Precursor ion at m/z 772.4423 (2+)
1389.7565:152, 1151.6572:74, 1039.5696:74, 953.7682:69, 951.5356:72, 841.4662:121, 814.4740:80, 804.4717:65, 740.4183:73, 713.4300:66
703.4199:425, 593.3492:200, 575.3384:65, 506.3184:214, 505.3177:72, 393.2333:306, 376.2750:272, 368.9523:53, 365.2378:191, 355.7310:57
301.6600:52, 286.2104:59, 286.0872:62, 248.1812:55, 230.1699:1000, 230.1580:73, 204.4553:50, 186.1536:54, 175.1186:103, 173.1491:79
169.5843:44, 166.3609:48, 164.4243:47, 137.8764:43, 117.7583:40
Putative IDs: {"[+229.1629]-YLSFTPTEK[+229.1629]": "99%"}
Modifications: a TMT 6/10/11-plex tag on the N-terminus and a TMT 6/10/11-plex tag on K9; Formula: C67[13C]8H116N12[15N]2O20; Cleavages seen: 7 of 8; Species: Canis lupus; Precursor neutral mass: 1542.870 Da
Fragment annotation:
1389.7565:152 [unassigned], 1151.6572:74 [y8], 1039.5696:74 [b7], 953.7682:69 [unassigned], 951.5356:72 [y6], 841.4662:121 [b5], 814.4740:80 [unassigned], 804.4717:65 [y5], 740.4183:73 [b4], 713.4300:66 [unassigned]
703.4199:425 [y4], 593.3492:200 [b3], 575.3384:65 [b3-18], 506.3184:214 [b2], 505.3177:72 [y2], 393.2333:306 [b1], 376.2750:272 [y1], 368.9523:53 [unassigned], 365.2378:191 [a1], 355.7310:57 [unassigned]
301.6600:52 [unassigned], 286.2104:59 [unassigned], 286.0872:62 [unassigned], 248.1812:55 [unassigned], 230.1699:1000 [cleaved tag], 230.1580:73 [unassigned], 204.4553:50 [unassigned], 186.1536:54 [unassigned], 175.1186:103 [unassigned], 173.1491:79 [unassigned]
169.5843:44 [unassigned], 166.3609:48 [unassigned], 164.4243:47 [unassigned], 137.8764:43 [unassigned], 117.7583:40 [unassigned]

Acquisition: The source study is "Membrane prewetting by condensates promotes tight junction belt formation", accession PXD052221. The sample was sourced from Canis lupus familiaris. Recorded for this sample: strain: MDCK-II. Proteins were proteolysed with trypsin. The instrument in this experiment was Orbitrap Fusion Lumos.